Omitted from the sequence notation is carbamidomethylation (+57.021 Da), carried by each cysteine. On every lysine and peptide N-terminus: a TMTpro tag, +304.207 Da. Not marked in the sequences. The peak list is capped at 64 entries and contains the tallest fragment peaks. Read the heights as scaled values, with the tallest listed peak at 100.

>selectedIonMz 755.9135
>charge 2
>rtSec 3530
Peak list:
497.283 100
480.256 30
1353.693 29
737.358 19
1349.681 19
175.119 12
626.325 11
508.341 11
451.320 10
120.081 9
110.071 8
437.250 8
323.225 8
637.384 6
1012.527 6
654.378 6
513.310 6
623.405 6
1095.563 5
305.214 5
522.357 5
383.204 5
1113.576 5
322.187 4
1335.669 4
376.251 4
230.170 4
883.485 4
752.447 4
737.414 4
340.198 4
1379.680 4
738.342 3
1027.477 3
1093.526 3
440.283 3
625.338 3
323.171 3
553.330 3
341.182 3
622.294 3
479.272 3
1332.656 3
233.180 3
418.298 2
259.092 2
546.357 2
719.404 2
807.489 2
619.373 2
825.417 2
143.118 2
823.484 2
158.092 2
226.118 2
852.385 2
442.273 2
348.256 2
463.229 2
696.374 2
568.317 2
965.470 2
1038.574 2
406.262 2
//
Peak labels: 175.119 y1 +R, 322.187 y2 +F, 622.294 y5 +NGE, 852.385 y7 +TE, 965.470 y8 +I, 1093.526 y9 +Q, 418.298 b1 +L, 546.357 b2 +Q, 158.092 y1-NH3, 120.081 imm. F, 305.214 tag ion
Proposed peptide: LQITENGEFR
Probability correct: 90%
Elemental formula: C60[13C]7H108N16[15N]2O21 | Error: +0.8 ppm | Explained intensity: 11% | Bond coverage: 6 of 9

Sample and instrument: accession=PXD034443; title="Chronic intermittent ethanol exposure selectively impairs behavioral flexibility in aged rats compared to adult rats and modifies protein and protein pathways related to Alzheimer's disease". Organism: Rattus norvegicus. The protease used was trypsin. Acquired on Q Exactive HF.